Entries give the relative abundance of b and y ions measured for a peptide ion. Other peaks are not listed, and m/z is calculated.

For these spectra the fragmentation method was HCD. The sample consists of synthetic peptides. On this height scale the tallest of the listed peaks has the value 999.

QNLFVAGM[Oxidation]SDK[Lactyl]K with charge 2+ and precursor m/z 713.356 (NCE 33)
- 147.113 [774] <y1>
- 243.109 [882] <b2>
- 347.229 [999] <y2>
- 356.193 [413] <b3>
- 503.261 [110] <b4>
- 549.288 [177] <y4>
- 640.303 [134] <b11²⁺>
- 696.323 [329] <y5>
- 753.345 [453] <y6>
- 824.382 [436] <y7>
- 923.450 [447] <y8>
- 1070.519 [307] <y9>
- 1183.603 [134] <y10>

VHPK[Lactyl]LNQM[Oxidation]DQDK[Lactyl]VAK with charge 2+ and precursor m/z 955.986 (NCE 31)
- 147.113 [215] <y1>
- 218.150 [319] <y2>
- 237.135 [999] <b2>
- 317.218 [188] <y3>
- 334.187 [43] <b3>
- 438.227 [9] <y7²⁺>
- 445.248 [11] <b7²⁺>
- 517.334 [183] <y4>
- 534.303 [58] <b4>
- 575.774 [6] <y9²⁺>
- 576.279 [15] <b9²⁺>
- 632.361 [29] <y5>
- 647.388 [63] <b5>
- 689.338 [11] <y11²⁺>
- 697.822 [53] <b11²⁺>
- 760.420 [119] <y6>
- 761.430 [78] <b6>
- 837.922 [854] <y13²⁺>
- 875.447 [52] <y7>
- 889.489 [22] <b7>
- 906.451 [56] <y14²⁺>
- 1022.482 [67] <y8>
- 1150.541 [31] <y9>
- 1151.551 [37] <b9>
- 1264.584 [117] <y10>
- 1377.668 [139] <y11>
- 1394.637 [86] <b11>
- 1577.784 [23] <y12>
- 1674.837 [169] <y13>
- 1693.821 [2] <b13>

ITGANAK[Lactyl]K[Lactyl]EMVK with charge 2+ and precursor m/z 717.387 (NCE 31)
- 147.113 [760] <y1>
- 215.139 [765] <b2>
- 246.181 [325] <y2>
- 272.160 [342] <b3>
- 343.198 [171] <b4>
- 377.222 [307] <y3>
- 453.752 [41] <y6²⁺>
- 457.241 [99] <b5>
- 464.759 [19] <b8²⁺>
- 489.270 [82] <y7²⁺>
- 506.264 [337] <y4>
- 528.278 [54] <b6>
- 529.280 [56] <b9²⁺>
- 546.292 [163] <y8²⁺>
- 581.810 [40] <y9²⁺>
- 610.321 [78] <y10²⁺>
- 644.334 [18] <b11²⁺>
- 660.845 [182] <y11²⁺>
- 706.380 [912] <y5>
- 728.394 [30] <b7>
- 906.496 [865] <y6>
- 928.510 [36] <b8>
- 977.534 [685] <y7>
- 1057.552 [85] <b9>
- 1091.577 [972] <y8>
- 1162.614 [233] <y9>
- 1188.593 [45] <b10>
- 1219.635 [999] <y10>
- 1287.661 [8] <b11>
- 1320.683 [355] <y11>